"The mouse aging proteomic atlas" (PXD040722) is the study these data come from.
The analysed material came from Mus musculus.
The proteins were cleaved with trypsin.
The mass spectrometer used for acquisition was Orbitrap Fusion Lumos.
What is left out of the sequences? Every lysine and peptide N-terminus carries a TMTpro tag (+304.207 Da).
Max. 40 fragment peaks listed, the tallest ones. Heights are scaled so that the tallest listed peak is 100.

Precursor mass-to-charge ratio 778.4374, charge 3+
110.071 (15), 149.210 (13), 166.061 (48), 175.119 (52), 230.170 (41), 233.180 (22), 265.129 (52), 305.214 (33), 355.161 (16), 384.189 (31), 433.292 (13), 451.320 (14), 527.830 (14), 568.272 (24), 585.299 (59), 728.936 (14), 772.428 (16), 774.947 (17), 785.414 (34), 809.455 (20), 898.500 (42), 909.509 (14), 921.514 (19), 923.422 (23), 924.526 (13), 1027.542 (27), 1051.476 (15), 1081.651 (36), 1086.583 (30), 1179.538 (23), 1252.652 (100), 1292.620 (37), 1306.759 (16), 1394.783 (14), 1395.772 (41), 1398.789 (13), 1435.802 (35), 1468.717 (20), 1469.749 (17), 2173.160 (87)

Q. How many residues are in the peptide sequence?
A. Residues: 15.

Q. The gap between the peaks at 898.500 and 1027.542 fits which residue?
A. For a gap of 129.042, the match is glutamate (E), with residue mass 129.043.

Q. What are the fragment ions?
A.
175.119	y1 +R
585.299	y5
785.414	y7 +SL
898.500	y8 +I
1027.542	y9 +E
1252.652	y11 +PQ
1468.717	y13 +SE
433.292	b2^2 +KQ
1081.651	b4 +SE
1306.759	b6 +PQ
1435.802	b7 +E
774.947	b8^2 +I
384.189	y3-NH3
568.272	y5-NH3
809.455	b9-H2O^2
772.428	p-H2O^3
355.161	int(EPQ)
305.214	intact tag

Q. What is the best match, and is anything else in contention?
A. KQSEPQEISLPSPER - high, 99%